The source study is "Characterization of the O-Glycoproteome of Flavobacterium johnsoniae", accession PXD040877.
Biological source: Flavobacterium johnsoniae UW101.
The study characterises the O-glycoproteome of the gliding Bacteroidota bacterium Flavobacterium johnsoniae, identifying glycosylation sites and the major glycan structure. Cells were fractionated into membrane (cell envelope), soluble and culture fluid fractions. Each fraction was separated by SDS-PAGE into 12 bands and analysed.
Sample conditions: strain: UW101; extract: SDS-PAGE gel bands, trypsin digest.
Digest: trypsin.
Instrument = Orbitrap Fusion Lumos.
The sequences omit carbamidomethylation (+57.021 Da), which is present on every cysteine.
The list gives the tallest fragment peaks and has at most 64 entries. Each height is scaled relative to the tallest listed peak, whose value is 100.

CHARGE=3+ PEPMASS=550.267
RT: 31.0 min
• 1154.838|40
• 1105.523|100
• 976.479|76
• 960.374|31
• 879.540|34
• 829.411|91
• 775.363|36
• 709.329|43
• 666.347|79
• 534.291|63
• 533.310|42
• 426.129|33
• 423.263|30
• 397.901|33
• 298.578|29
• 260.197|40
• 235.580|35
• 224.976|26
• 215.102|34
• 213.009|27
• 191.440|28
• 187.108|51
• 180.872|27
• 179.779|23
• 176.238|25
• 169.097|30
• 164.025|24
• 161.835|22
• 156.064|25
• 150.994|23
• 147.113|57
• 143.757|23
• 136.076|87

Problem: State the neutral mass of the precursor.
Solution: 1647.779 Da, i.e. (m/z − 1.00728) × 3.

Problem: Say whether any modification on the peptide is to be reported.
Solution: No, there is none to report.

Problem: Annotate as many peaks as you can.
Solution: {"147.113": "y(1)", "260.197": "y(2)", "423.263": "y(3)", "666.347": "y(5)", "829.411": "y(6)", "976.479": "y(7)", "1105.523": "y(8)", "775.363": "y(12)^2", "215.102": "b(2)", "533.310": "y(4)-H2O", "534.291": "y(4)-NH3", "187.108": "a(2)", "136.076": "immonium Y"}

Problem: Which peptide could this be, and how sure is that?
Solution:
1. VDNSKEFYDQYLK | 99%

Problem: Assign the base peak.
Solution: That peak, m/z 1105.523, is y(8): the last 8 residues (EFYDQYLK), charge 1+.

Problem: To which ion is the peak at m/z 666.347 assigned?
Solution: m/z 666.347 represents y(5), namely the last 5 residues (DQYLK), charge 1+.